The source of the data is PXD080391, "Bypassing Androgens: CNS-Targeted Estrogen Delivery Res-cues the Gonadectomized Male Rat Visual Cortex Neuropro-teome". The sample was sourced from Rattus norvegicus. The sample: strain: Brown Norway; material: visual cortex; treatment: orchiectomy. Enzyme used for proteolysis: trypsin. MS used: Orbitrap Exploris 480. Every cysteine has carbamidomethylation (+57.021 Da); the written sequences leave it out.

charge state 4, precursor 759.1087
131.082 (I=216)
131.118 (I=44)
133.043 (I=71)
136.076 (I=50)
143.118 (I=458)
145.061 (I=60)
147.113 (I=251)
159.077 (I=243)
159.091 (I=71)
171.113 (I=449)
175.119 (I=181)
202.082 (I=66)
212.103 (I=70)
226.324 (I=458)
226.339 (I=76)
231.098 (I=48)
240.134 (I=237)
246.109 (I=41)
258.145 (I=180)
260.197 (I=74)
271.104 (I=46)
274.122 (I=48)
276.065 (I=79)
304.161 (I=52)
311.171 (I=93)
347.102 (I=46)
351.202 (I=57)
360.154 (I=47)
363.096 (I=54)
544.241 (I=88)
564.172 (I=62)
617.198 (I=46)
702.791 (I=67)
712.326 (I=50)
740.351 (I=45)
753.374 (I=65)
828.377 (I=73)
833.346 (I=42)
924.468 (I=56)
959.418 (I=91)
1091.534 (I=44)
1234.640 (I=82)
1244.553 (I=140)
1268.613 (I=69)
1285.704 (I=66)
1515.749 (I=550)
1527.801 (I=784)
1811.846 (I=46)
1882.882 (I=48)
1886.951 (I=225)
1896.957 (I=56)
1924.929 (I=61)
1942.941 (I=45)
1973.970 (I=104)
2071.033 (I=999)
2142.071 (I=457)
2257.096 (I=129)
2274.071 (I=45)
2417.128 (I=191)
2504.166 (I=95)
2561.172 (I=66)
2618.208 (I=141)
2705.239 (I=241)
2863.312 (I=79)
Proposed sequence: VASASGGSCDAPSPFN[Deamidated]HRPGRPYCPFIK
Confidence: confident
Runners-up: -
Mass error: +1.2 ppm; Matched intensity: 69%; Backbone bonds with an ion: 17 of 27; From protein: Drebrin (Dbn1, Q07266); Protein positions: 300-327; Species: Rattus norvegicus; Precursor neutral mass: 3032.406 Da
Labelled peaks: 131.082: int(AS-28), 133.043: imm. C(cam), 136.076: imm. Y, 143.118: a_2, 145.061: int(SG), 147.113: y_1, 159.077: int(AS), 171.113: b_2, 202.082: int(SGG), 240.134: b_3-18, 246.109: int(SAS), 258.145: b_3, 260.197: y_2, 276.065: int(CD), 311.171: b_4-18, 347.102: int(CDA), 360.154: int(PFN[Deamidated]), 363.096: int(SCD), 544.241: int(PSPFN[Deamidated]), 924.468: y_7, 1234.640: y_10, 1527.801: y_12, 1886.951: y_15, 1973.970: y_16, 2071.033: y_17, 2142.071: y_18, 2257.096: y_19, 2417.128: y_20, 2504.166: y_21, 2561.172: y_22, 2618.208: y_23, 2705.239: y_24, 2863.312: y_26